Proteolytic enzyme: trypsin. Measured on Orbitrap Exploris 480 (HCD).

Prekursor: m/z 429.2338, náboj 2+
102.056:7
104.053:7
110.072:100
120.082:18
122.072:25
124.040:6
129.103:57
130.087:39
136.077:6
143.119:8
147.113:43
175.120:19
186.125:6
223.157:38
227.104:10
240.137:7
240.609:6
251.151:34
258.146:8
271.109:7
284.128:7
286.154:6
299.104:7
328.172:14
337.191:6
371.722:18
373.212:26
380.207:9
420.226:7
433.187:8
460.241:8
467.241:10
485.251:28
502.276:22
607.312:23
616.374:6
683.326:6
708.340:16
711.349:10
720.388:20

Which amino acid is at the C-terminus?
The residue is lysine (K).

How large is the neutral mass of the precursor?
It comes to 856.453 Da, via (m/z − 1.00728) × 2.

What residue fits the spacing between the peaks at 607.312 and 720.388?
The spacing of 113.076 matches leucine or isoleucine (L/I), whose residue mass is 113.084.

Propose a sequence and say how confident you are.
HLFSPEK
Confidence in the match: 0.99
Also possible: nothing close

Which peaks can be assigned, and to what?
110.072: Imm-H
129.103: y1-H2O
147.113: y1
130.087: y1-NH3
223.157: a2
251.151: b2
485.251: b4
373.212: y3
607.312: y5
720.388: y6
120.082: Imm-F
467.241: b4-H2O
711.349: b6
227.104: int(PE)
380.207: b3-H2O
258.146: y2-H2O
460.241: y4
420.226: precursor-H2O^2
102.056: Imm-E

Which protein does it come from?
Queuine tRNA-ribosyltransferase (tgt, A0A4P6HKG4, Solidesulfovibrio carbinolicus), residues 124 to 130.